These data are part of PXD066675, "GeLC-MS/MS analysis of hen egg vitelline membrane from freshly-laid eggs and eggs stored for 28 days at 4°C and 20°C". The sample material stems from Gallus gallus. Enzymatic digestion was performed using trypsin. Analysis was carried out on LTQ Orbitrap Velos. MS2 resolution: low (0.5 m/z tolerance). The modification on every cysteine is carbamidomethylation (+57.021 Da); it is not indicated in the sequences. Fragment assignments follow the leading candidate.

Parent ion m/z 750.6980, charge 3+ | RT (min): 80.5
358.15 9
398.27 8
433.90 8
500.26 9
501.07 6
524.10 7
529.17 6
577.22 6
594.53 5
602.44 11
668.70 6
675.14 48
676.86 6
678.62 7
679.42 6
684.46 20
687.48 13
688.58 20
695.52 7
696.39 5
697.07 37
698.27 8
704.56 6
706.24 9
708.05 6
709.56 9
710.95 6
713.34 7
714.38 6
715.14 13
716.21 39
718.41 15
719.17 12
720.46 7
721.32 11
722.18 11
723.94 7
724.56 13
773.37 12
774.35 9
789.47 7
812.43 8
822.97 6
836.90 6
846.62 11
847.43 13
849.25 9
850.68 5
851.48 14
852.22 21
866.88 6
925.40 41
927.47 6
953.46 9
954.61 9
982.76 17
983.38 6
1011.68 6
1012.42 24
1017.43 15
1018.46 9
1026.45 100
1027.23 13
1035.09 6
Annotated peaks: y7 = 715.14; y7^2 = 358.15; y8 +H = 852.22; y9^2 +F = 500.26; y13^2 = 716.21; y14^2 +D = 773.37; y15^2 +V = 822.97; y16^2 +G = 851.48; y17^2 +F = 925.40; y18^2 +D = 982.76; y19^2 +S = 1026.45; y19^3 = 684.46; y7-H2O = 697.07; y7-H2O iso1 = 698.27
Sequence: AQSDFGVDTKSDFHLFGPPGK
Confidence: 99%
Chemical formula: C102H148N26O32
Precursor mass error: -1.4 ppm
Explained intensity: 42%
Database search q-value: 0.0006
Observed mass: 2249.072 Da